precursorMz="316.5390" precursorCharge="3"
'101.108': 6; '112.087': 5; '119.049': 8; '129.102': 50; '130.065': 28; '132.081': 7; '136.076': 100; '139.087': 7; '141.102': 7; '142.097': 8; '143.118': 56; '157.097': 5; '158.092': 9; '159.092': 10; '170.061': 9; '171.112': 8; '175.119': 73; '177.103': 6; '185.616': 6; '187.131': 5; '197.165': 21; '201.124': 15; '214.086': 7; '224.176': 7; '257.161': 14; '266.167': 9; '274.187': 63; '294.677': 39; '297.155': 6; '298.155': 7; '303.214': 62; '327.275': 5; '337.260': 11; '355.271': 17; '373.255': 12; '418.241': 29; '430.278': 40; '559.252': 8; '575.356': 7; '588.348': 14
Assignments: y(1) +R (175.119), y(2) +V (274.187), y(3) +V (373.255), y(3)(2+) (187.131), y(4) +G (430.278), b(3) +KLL (355.271), b(5) +YG (575.356), y(1)-NH3 (158.092), y(2)-NH3 (257.161), b(2)-H2O (224.176), b(3)-H2O (337.260), a(1) (101.108), a(3) (327.275), GV-CO internal (129.102), GV internal (157.097), Imm-R-NH3 (112.087), Imm-Y (136.076)
Candidate peptides:
* KLLYGVVR (99%)
Molecular formula: C45H78N12O10 | Calculated mass: 946.5964 Da | Backbone bonds with an ion: 5 of 7

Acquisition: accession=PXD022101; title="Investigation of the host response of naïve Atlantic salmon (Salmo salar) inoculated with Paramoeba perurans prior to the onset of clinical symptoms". Source organism: Salmo salar. Sample conditions: material: blood serum. The digest was prepared with trypsin. How were the spectra acquired? On Q Exactive, using HCD.